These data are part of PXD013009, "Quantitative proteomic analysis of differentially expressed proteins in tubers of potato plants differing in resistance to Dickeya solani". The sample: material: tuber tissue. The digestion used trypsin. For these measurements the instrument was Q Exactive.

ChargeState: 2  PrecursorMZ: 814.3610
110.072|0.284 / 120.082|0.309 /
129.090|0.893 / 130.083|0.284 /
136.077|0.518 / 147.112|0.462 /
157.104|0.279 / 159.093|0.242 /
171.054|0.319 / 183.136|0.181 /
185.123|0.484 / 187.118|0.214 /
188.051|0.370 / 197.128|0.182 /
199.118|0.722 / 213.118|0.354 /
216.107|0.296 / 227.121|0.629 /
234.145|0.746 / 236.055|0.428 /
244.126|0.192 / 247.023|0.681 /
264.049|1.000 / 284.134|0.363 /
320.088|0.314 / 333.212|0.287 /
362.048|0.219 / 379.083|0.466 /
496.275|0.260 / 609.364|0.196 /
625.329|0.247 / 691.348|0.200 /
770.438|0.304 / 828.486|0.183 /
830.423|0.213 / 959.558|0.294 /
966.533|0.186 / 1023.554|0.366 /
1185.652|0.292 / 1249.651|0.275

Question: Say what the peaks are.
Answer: 147.112 [y1 +K]; 234.145 [y2 +S]; 333.212 [y3 +V]; 496.275 [y4 +Y]; 609.364 [y5 +L]; 966.533 [y8 +PLM[+15.9949]]; 1023.554 [y9 +G]; 1249.651 [y11 +PE]; 625.329 [y11++]; 264.049 [b2 +NC[+45.9877]]; 959.558 [y9-CH4SO]; 1185.652 [y11-CH4SO]; 247.023 [b2-NH3]; 362.048 [b3-NH3]; 236.055 [a2]; 136.077 [immonium Y]

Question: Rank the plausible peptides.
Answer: NC[+45.9877]DPEGPLM[+15.9949]LYVSK
How sure: 99%

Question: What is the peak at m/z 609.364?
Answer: Ion: y5. m/z: 609.364. Corresponds to the last 5 residues (LYVSK), charge 1+.

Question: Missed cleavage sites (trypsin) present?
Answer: Zero missed sites.

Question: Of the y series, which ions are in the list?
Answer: y1, y2, y3, y4, y5, y8, y9 and y11.

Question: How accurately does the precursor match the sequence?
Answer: The mass error is -1.1 ppm, as the calculated m/z is 814.3619.